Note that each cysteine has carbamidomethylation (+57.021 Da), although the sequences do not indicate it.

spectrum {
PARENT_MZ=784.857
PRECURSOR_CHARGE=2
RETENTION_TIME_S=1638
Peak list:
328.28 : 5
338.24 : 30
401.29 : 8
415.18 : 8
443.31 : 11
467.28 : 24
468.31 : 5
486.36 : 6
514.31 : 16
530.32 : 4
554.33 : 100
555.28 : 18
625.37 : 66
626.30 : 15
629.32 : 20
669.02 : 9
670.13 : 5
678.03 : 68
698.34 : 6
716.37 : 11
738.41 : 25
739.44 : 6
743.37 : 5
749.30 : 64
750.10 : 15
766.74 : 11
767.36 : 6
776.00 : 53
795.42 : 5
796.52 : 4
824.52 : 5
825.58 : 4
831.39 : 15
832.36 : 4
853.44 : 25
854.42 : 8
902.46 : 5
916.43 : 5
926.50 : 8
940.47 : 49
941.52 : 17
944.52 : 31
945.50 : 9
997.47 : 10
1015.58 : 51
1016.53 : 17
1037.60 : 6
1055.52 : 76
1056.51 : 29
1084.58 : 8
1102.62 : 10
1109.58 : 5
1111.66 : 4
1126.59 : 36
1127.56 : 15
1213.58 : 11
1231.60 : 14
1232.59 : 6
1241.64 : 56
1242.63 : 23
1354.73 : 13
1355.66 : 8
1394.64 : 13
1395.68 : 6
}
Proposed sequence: VDIDADSDLASEYR (0.99)
Calculated monoisotopic mass: 1567.7002 Da
Intensity explained: 88%
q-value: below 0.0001
Taxon: Eubacterium limosum
Stretches of unproven order: V1-D2
Assigned peaks: 328.28 b3 | 338.24 y2 | 415.18 a4 | 443.31 b4 | 467.28 y3 | 468.31 y3 13C | 486.36 a5 | 514.31 b5 | 554.33 y4 | 555.28 y4 13C | 625.37 y5 | 626.30 y5 13C | 629.32 b6 | 669.02 y12-H2O²⁺ | 678.03 y12²⁺ | 698.34 b7-H2O | 716.37 b7 | 738.41 y6 | 739.44 y6 13C | 776.00 precursor-H2O²⁺ | 831.39 b8 | 832.36 b8 13C | 853.44 y7 | 854.42 y7 13C | 916.43 a9 | 926.50 b9-H2O | 940.47 y8 | 941.52 y8 13C | 944.52 b9 | 945.50 b9 13C | 997.47 b10-H2O | 1015.58 b10 | 1016.53 b10 13C | 1037.60 y9-H2O | 1055.52 y9 | 1056.51 y9 13C | 1084.58 b11-H2O | 1102.62 b11 | 1109.58 y10-NH3 | 1126.59 y10 | 1127.56 y10 13C | 1213.58 b12-H2O | 1231.60 b12 | 1232.59 b12 13C | 1241.64 y11 | 1242.63 y11 13C | 1354.73 y12 | 1355.66 y12 13C | 1394.64 b13 | 1395.68 b13 13C

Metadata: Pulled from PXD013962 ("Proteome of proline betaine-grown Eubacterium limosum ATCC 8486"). The sample under study is from Eubacterium limosum. Experimental condition: strain: ATCC 8486; material: cells; medium: defined medium with 50 mM proline betaine; treatment: growth substrate proline betaine. Digestion of the proteins employed trypsin. The data come from Orbitrap Fusion. Fragment tolerance: 0.5 m/z.